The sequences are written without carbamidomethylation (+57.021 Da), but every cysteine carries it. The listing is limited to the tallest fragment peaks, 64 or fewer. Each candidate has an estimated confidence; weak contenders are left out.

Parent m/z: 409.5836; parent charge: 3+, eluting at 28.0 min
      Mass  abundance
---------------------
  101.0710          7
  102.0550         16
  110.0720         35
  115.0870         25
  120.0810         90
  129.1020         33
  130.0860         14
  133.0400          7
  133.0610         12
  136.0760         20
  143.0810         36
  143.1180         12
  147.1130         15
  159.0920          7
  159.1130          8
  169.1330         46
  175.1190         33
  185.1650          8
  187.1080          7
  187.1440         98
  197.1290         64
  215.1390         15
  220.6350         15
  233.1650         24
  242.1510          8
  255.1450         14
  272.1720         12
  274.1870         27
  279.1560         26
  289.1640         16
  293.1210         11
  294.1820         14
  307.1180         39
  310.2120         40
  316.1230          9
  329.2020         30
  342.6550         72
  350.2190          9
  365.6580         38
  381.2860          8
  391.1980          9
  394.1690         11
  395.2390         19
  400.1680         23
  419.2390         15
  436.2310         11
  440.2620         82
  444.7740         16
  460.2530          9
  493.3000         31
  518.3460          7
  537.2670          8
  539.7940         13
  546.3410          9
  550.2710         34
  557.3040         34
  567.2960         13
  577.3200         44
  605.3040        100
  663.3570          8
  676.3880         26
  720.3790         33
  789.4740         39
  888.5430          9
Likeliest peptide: AAVPVLVHPAPR (very strong, 99%)
Modifications: none
Molecular formula: C57H95N17O13
Monoisotopic mass: 1225.7295 Da
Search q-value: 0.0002
Residues the ladder does not order: P9-A10
Fragment assignments:
175.1190 → y1
272.1720 → y2
440.2620 → y4
220.6350 → y4²⁺
577.3200 → y5
289.1640 → y5²⁺
676.3880 → y6
789.4740 → y7
395.2390 → y7²⁺
888.5430 → y8
444.7740 → y8²⁺
493.3000 → y9²⁺
329.2020 → y9³⁺
143.0810 → b2
242.1510 → b3
255.1450 → y2-NH3
115.0870 → a2
310.2120 → int. PVL
350.2190 → int. LVH
546.3410 → int. PVLVH
110.0720 → immonium H

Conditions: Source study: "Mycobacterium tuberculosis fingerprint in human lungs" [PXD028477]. Species in the dataset: Homo sapiens and Mycobacterium tuberculosis H37Rv. Proof-of-concept study testing whether pulmonary tuberculosis can be diagnosed from exhaled breath condensate (EBC) by detecting Mycobacterium tuberculosis lipids, lipoarabinomannan and proteins. Label-free proteomics compared individual EBCs from smear-positive adult TB patients and culture- or smear-positive children with healthy adults, healthy children and adults with bacterial pneumonia, and followed some children during anti-TB treatment. Conditions of this sample: material: exhaled breath condensate; extract: total protein, trypsin digest. The proteins had been digested by trypsin. Spectra were acquired on Q Exactive HF-X.